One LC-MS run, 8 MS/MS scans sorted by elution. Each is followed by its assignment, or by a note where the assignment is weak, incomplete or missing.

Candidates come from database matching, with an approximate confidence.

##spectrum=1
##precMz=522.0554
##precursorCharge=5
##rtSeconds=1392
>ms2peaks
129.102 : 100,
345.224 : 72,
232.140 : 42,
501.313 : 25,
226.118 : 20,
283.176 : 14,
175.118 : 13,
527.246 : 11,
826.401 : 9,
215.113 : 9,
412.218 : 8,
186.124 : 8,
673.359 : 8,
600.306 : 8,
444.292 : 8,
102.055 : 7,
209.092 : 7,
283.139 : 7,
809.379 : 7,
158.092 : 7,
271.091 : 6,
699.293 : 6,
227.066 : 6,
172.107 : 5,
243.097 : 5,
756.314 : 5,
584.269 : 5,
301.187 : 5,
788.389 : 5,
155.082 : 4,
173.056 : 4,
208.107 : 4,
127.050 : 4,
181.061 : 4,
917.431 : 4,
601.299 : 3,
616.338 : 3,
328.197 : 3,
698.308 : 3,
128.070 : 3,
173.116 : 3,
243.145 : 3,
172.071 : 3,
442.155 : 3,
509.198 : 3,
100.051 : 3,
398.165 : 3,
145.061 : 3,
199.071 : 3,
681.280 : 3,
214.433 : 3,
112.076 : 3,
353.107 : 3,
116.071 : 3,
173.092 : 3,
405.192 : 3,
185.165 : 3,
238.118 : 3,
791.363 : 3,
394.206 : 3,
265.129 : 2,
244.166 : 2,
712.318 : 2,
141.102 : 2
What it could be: none found

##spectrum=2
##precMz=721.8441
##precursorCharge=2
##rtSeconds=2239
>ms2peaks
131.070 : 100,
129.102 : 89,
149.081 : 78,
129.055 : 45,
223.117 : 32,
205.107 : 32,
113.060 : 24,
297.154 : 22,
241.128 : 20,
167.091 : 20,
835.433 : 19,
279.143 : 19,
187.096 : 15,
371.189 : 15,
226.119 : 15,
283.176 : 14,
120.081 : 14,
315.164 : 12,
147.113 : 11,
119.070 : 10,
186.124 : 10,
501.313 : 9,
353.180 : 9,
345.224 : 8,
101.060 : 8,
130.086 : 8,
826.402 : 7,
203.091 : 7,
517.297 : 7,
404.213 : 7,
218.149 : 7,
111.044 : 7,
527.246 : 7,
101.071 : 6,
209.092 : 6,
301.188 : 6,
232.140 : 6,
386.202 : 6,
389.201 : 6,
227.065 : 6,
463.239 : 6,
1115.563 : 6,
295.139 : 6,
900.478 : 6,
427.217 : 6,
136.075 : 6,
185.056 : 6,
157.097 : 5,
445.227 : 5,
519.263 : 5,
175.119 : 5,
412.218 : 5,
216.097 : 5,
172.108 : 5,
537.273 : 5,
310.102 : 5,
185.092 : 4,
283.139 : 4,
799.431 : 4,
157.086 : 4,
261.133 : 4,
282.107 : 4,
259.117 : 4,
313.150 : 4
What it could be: unassigned

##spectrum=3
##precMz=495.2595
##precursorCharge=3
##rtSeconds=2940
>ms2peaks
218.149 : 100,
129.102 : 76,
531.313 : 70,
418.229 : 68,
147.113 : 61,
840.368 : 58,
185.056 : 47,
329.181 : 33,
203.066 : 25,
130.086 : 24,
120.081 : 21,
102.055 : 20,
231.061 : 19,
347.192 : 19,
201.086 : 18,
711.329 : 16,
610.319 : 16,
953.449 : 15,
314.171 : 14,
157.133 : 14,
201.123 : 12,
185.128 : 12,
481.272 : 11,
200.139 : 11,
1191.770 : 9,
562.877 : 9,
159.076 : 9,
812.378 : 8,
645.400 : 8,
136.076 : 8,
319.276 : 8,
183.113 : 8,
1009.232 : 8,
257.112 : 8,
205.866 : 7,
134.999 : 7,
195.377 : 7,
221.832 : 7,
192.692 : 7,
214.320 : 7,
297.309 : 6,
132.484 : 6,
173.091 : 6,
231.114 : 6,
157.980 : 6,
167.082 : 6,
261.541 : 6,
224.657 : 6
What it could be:
  DDPS(-h2o)VSKEILAEAK 0.40
  DDPSVS(-h2o)KEILAEAK 0.40
  DDPSVSKE(-h2o)ILAEAK 0.05
  other 0.15
Source protein: Immunoglobulin G-binding protein A (spa, P38507)
Protein's organism: Staphylococcus aureus
Assignments (best match): 102.055: imm E, 129.102: y(1)-18, 130.086: y(1)-17, 147.113: y(1), 157.133: internal LA-28, 167.082: internal PS(-h2o), 173.091: internal AE-28, 185.128: internal LA, 200.139: y(2)-18, 201.086: internal AE, 201.123: y(2)-17, 203.066: a(2), 218.149: y(2), 231.061: b(2), 314.171: internal LAE, 329.181: y(3)-18, 347.192: y(3), 418.229: y(4), 531.313: y(5), 610.319: internal PS(-h2o)VSKE, 711.329: b(7), 812.378: a(8), 840.368: b(8), 953.449: b(9)

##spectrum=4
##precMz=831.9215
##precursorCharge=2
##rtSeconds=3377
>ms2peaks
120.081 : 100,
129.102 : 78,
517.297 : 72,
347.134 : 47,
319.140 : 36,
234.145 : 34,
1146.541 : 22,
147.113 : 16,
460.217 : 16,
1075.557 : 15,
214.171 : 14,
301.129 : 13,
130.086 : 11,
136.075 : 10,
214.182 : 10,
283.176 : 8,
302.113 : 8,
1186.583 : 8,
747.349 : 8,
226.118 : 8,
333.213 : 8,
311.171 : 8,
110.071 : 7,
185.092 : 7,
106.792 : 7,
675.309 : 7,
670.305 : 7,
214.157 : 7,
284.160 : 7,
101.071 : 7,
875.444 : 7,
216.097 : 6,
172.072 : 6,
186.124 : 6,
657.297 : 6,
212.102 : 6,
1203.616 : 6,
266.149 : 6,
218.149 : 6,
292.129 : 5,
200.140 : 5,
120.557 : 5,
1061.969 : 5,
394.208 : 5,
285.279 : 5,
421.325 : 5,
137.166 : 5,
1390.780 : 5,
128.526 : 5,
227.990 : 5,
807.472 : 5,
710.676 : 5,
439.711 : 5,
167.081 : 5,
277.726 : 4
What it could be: no reliable match

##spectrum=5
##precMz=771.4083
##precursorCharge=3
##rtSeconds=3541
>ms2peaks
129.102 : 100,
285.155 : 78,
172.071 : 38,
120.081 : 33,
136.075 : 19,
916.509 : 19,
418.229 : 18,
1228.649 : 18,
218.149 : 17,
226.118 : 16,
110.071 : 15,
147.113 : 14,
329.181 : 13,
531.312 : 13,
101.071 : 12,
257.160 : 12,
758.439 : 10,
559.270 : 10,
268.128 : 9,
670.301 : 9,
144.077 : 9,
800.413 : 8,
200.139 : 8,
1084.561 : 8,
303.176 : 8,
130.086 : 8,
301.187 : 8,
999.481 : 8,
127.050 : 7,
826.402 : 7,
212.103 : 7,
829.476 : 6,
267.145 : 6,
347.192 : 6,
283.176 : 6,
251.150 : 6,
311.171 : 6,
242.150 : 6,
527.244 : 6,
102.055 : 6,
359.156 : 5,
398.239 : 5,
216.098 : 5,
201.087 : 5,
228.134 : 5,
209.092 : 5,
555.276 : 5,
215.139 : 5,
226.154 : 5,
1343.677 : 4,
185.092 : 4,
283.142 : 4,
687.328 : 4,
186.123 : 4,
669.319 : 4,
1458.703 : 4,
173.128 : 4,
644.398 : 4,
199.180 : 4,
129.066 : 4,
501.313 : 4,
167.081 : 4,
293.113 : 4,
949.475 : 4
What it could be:
  NGLIQSLKDDPSQSANLLAEAK 0.75
  other 0.25
Assignments: 101.071: imm Q, 102.055: imm E, 129.102: y(1)-18, 130.086: y(1)-17, 144.077: a(2), 147.113: y(1), 167.081: internal PS-18, 172.071: b(2), 185.092: internal PS, 200.139: y(2)-18, 201.087: internal AE, 216.098: internal QS, 218.149: y(2), 228.134: internal NL, 242.150: internal IQ, 257.160: a(3), 267.145: b(3)-18, 268.128: b(3)-17, 285.155: b(3), 329.181: y(3)-18, 347.192: y(3), 359.156: internal KDD, 398.239: b(4), 418.229: y(4), 531.312: y(5), 644.398: y(6), 758.439: y(7), 826.402: b(16)-17(2+), 829.476: y(8), 916.509: y(9), 949.475: y(18)-17(2+), 1084.561: b(10), 1228.649: y(12), 1343.677: y(13), 1458.703: y(14)

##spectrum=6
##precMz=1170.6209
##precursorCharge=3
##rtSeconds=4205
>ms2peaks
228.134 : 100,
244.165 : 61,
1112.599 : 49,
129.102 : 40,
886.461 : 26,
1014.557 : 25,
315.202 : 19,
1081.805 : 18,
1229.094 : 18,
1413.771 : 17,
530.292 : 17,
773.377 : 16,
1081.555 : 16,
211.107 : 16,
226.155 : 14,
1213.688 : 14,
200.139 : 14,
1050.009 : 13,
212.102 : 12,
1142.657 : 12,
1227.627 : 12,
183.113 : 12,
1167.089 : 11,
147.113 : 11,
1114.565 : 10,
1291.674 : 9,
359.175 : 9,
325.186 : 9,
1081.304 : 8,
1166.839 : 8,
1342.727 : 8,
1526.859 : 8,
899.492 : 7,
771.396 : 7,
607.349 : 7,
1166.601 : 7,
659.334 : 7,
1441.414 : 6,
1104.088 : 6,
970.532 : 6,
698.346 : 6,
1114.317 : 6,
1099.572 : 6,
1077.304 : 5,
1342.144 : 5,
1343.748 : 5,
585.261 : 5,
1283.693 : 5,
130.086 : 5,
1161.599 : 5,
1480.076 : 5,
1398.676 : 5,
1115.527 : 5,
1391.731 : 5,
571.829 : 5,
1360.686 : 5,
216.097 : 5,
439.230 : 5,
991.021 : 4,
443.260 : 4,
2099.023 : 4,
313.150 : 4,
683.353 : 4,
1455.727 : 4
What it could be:
  TASPHFTVSKISVPKTEHGYEASIAGSAIATLQ(-nh3)K 0.30
  other 0.70
Assignments: 129.102: y(1)-18, 130.086: y(1)-17, 147.113: y(1), 228.134: y(4)-17(2+), 571.829: y(12)(2+), 607.349: y(13)(2+), 1142.657: y(12), 1213.688: y(13), 1227.627: y(24)(2+), 1291.674: y(25)(2+), 1342.727: y(14)

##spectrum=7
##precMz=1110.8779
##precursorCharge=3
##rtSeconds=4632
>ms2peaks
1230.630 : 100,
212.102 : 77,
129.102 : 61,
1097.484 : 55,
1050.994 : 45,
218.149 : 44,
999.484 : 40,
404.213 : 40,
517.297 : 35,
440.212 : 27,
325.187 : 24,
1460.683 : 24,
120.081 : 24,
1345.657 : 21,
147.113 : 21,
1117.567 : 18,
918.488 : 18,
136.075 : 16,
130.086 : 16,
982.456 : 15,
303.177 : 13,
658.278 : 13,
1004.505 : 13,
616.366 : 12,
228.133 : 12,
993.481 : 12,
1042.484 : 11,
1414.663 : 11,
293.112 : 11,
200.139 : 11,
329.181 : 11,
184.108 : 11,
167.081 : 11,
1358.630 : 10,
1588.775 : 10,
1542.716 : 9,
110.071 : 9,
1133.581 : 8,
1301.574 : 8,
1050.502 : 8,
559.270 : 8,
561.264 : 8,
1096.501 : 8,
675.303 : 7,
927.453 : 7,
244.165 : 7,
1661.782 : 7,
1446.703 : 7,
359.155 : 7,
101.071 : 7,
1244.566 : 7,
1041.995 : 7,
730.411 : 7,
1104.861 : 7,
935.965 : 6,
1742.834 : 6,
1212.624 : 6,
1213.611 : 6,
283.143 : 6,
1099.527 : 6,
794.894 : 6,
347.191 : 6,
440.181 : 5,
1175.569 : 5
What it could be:
  ADNK(fo)FNKEQQNAFYEILHLPNLNEEQR 0.20
  (fo)-ADNKFNKEQQNAFYEILHLPNLNEEQR 0.10
  other 0.70
Assignments (best match): 101.071: imm Q, 110.071: imm H, 120.081: imm F, 136.075: imm Y, 303.177: y(2), 440.181: b(4)-17, 561.264: y(4), 658.278: y(5)-17, 675.303: y(5), 982.456: y(8)-17, 999.484: y(8), 1041.995: y(17)-17(2+), 1104.861: p-18(3+)

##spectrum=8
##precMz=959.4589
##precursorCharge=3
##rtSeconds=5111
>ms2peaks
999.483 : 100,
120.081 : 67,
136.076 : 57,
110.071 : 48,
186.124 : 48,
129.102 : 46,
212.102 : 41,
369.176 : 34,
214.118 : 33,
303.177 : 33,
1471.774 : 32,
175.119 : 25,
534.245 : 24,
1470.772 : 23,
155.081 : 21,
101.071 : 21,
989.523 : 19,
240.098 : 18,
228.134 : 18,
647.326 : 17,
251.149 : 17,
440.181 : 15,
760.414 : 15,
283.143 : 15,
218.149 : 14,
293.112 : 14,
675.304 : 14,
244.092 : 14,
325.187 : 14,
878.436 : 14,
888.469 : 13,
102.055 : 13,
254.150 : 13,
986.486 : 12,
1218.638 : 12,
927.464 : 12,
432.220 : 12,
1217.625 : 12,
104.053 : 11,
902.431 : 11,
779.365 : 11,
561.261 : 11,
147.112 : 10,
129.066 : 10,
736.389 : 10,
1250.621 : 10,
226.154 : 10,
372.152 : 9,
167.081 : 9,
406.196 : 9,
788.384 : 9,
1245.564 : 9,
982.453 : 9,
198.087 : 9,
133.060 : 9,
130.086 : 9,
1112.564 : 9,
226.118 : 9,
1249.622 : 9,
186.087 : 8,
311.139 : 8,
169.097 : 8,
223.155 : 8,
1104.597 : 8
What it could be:
  FN(deam)KEQQN(deam)AFYEILHLPNLNEEQR 0.30
  FN(deam)KEQ(deam)QNAFYEILHLPNLNEEQR 0.10
  FN(deam)KEQQ(deam)NAFYEILHLPNLNEEQR 0.10
  FNKEQQN(deam)AFYEILHLPNLNEEQR via the M+1 peak 0.10
  other 0.40
Assignments (best match): 101.071: imm Q, 102.055: imm E, 110.071: imm H, 120.081: imm F, 136.076: imm Y, 175.119: y(1), 303.177: y(2), 325.187: internal LPN, 372.152: internal QQN(deam), 406.196: internal YEI, 432.220: y(3), 440.181: internal FYE, 561.261: y(4), 675.304: y(5), 788.384: y(6), 902.431: y(7), 982.453: y(8)-17, 999.483: y(8), 1112.564: y(9), 1249.622: y(10), 1250.621: y(10)+i

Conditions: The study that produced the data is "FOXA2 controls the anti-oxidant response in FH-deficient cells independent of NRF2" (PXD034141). Species: Mus musculus. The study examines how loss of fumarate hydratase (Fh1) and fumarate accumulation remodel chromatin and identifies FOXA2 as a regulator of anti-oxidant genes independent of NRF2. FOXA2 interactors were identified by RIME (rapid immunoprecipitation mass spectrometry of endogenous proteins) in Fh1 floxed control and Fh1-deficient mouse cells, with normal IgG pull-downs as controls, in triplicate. The sample: strain: Fh1-/- clone 1 cell line; material: cells; genotype: Fh1 knockout; treatment: normal IgG pull-down; time: 48 hours culture; extract: RIME immunoprecipitation, on-bead tryptic digest. Proteolysis was carried out with trypsin. The peptide ions were fragmented by HCD; the mass spectrometer was Q Exactive HF.